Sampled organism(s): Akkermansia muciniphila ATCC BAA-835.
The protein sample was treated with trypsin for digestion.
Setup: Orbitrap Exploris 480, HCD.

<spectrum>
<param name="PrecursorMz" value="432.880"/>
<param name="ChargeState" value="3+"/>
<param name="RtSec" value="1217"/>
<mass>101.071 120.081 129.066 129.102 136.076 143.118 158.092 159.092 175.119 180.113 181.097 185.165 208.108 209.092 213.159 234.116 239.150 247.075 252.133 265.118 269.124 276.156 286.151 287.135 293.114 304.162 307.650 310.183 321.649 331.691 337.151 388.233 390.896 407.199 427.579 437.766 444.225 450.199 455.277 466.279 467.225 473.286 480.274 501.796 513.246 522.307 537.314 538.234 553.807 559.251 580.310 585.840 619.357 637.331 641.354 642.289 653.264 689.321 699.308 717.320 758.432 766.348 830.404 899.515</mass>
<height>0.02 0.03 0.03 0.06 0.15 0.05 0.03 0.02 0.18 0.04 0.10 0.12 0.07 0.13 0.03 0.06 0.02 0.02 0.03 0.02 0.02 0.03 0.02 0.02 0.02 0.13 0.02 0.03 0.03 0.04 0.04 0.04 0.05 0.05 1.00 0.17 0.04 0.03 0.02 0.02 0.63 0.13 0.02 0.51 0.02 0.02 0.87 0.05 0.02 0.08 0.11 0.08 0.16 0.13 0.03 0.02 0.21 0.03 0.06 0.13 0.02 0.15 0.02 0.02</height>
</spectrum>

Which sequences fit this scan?
KWEDTGLYER (secure)

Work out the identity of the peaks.
y1 (175.119), y2 (304.162), y3 (467.225), y3++ (234.116), y4 (580.310), y5 (637.331), b2++ (158.092), b3 (444.225), b4 (559.251), b6 (717.320), b7 (830.404), y2-H2O (286.151), y2-NH3 (287.135), y3-NH3 (450.199), b5-H2O (642.289), b5-H2O++ (321.649), b6-H2O (699.308), a6 (689.321), imm(Y) (136.076), imm(W) (159.092)

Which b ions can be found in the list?
b2, b3, b4, b6 and b7.

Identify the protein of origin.
Isoleucine--tRNA ligase (ileS, B2UM84), residues 35 to 44.

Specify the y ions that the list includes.
y1, y2, y3, y4 and y5.

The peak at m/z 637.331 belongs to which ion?
That's y5 at m/z 637.331, in other words the last 5 residues (GLYER), charge 1+.